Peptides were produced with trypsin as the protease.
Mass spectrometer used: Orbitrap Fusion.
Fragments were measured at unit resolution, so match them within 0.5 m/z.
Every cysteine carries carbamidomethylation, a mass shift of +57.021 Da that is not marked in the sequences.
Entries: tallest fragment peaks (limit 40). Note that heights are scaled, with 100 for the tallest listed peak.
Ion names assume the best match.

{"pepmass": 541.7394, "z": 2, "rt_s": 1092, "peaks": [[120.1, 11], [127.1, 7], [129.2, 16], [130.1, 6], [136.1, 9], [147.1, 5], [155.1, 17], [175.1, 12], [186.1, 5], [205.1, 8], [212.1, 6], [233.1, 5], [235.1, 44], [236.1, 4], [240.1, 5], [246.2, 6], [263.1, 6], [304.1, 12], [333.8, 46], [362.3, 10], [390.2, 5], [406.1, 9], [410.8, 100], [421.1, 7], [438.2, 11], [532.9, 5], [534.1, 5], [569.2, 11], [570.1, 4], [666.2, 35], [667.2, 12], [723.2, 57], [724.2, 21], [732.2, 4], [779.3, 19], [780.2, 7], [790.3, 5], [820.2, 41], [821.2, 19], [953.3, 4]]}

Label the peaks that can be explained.
175.1: y1 +R, 246.2: y2 +A, 406.1: y3 +C, 569.2: y4 +Y, 666.2: y5 +P, 333.8: y5^2, 723.2: y6 +G, 362.3: y6^2, 820.2: y7 +P, 410.8: y7^2, 263.1: b2 +DF, 235.1: a2, 120.1: F immonium, 136.1: Y immonium, 570.1: y4 M+1, 667.2: y5 M+1, 724.2: y6 M+1, 821.2: y7 M+1

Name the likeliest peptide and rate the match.
DFPGPYCAR (confident, 99%)

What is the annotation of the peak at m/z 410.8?
m/z 410.8 is y7^2: the last 7 residues (PGPYCAR), charge 2+.

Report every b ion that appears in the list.
b2.